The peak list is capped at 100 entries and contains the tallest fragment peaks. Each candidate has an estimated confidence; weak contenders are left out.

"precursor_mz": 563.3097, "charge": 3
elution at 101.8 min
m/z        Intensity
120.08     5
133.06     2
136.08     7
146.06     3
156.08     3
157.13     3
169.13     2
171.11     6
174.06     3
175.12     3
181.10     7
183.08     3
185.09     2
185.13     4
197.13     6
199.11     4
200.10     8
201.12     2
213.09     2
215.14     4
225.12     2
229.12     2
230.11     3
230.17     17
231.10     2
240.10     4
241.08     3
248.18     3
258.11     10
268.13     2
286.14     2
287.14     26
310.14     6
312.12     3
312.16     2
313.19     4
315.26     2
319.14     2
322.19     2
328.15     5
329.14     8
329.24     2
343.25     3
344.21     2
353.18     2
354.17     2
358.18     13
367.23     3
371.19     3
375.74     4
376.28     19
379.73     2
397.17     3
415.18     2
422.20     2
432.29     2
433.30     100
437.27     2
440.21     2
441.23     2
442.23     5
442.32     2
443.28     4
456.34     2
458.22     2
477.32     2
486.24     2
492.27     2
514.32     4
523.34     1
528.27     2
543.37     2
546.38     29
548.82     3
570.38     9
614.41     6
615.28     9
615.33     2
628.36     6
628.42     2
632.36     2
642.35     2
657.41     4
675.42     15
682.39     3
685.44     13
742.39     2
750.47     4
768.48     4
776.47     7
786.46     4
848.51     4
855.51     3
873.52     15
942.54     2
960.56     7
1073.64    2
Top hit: (+42.01)-MLAQEISPTEIGK(+229.16) (very strong)
Calculated monoisotopic mass: 1686.9065 Da
Precursor mass error: +0.4 ppm
Explained intensity: 70%
Bond coverage: 12 of 12
Protein's organism: Drosophila melanogaster
Observed mass: 1686.907 Da
Assignments: y1 (376.28), y2 (433.30), y3 (546.38), y4 (675.42), y5 (776.47), y6 (873.52), y6++ (437.27), y7 (960.56), y8 (1073.64), b1 (174.06), b2 (287.14), b3 (358.18), b4 (486.24), b5 (615.28), y4-H2O (657.41), y5-H2O++ (379.73), y6-H2O (855.51), y7-H2O (942.54), a1 (146.06), internal LA-CO (157.13), internal IG (171.11), internal PT-H2O (181.10), internal SP (185.09), internal LA (185.13), internal PT (199.11), internal AQ (200.10), internal IS (201.12), internal TE-H2O (213.09), internal QE-CO (230.11), internal TE (231.10), internal QE-H2O (240.10), internal QE (258.11), internal SPT-H2O (268.13), internal SPT (286.14), internal PTE-H2O (310.14), internal LAQ (313.19), internal PTE (328.15), internal AQE (329.14), internal QEI-H2O (353.18), internal QEI (371.19), internal SPTE (415.18), internal PTEI (441.23), internal LAQE (442.23), internal QEIS (458.22), cleaved tag (230.17)

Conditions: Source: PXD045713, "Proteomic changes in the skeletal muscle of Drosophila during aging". Biological source: Drosophila melanogaster. Experimental condition: run type: fraction series; strain: w1118; material: thorax (skeletal muscle), male; mixed conditions: age 1 week and 8 weeks; fraction: 10. Protease: trypsin. How were the spectra acquired? On Orbitrap Fusion, using HCD.